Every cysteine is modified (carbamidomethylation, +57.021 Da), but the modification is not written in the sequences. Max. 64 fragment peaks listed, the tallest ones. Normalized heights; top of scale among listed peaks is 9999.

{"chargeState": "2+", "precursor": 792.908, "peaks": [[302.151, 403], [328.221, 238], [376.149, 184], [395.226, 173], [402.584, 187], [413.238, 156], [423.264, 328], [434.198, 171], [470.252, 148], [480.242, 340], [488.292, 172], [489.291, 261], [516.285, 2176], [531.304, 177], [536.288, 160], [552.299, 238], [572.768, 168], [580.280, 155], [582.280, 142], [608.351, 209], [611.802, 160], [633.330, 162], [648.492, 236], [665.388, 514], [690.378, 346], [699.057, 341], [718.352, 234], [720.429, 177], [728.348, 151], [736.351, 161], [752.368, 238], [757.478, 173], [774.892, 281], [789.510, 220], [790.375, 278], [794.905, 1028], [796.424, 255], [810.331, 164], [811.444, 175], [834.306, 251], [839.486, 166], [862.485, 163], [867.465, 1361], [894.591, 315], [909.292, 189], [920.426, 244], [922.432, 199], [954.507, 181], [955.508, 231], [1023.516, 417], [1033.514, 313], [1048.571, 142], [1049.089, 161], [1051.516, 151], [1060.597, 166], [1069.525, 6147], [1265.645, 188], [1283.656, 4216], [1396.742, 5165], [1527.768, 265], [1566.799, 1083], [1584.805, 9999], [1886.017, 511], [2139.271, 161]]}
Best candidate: GMLK(hib)DSAMLEYLK
Probability: 0.90
PTMs: hydroxyisobutyrylation on K4
Chemical formula: C70H117N15O22S2
Intensity explained: 76%
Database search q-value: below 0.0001
Precursor neutral mass: 1583.801 Da
Order not shown by the fragments: Y11-K13
Peak labels: 1584.805 (prec) | 1069.525 (y9) | 1396.742 (y11) | 1283.656 (y10) | 516.285 (b4) | 867.465 (y7) | 665.388 (y5) | 302.151 (b3) | 423.264 (y3) | 1033.514 (b9) | 1527.768 (y12) | 796.424 (y6) | 920.426 (b8) | 328.221 (int LK(hib)) | 552.299 (y4) | 718.352 (b6) | 1265.645 (y10-H2O) | 954.507 (y8) | 488.292 (a4) | 572.768 (b10-H2O++) | 633.330 (y10-H2O++) | 1051.516 (y9-H2O)

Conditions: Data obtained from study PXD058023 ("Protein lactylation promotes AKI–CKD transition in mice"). The material is from Mus musculus. Experimental condition: material: kidney. Protein digestion was performed with trypsin. MS used: timsTOF Pro. The peak lists were processed by MaxQuant, which moves fragments of known charge to their 1+ m/z.